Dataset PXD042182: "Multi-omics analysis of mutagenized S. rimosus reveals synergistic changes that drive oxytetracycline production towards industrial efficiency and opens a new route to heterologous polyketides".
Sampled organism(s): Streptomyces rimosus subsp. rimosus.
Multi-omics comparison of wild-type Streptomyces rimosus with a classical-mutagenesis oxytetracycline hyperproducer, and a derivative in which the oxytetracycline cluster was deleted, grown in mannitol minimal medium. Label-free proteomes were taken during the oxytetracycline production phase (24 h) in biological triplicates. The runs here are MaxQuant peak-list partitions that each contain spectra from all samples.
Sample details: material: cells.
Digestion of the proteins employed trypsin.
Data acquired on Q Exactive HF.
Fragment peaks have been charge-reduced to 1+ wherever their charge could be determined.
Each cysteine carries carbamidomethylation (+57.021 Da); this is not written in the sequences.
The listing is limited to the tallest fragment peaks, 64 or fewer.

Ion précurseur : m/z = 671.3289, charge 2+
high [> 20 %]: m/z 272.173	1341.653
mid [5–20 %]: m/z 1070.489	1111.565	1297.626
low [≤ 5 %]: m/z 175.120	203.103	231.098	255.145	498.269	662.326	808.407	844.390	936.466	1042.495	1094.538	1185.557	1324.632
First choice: TESAQGNRPEPR, probability 0.90
Calculated monoisotopic mass: 1340.6433 Da
Mass error: -0.0 ppm
Explained intensity: 94%
Neutral mass: 1340.643 Da
Residues the ladder does not order: T1-E2, S3-R8, P9-E10
Fragment matches:
175.120 → y1 +R
272.173 → y2 +P
498.269 → y4 +PE
1111.565 → y10
231.098 → b2 +TE
844.390 → b8
1070.489 → b10 +PE
255.145 → y2-NH3
808.407 → y7-NH3
936.466 → y8-NH3
1094.538 → y10-NH3
203.103 → a2
1042.495 → a10
662.326 → parent-H2O 2+
1341.653 → parent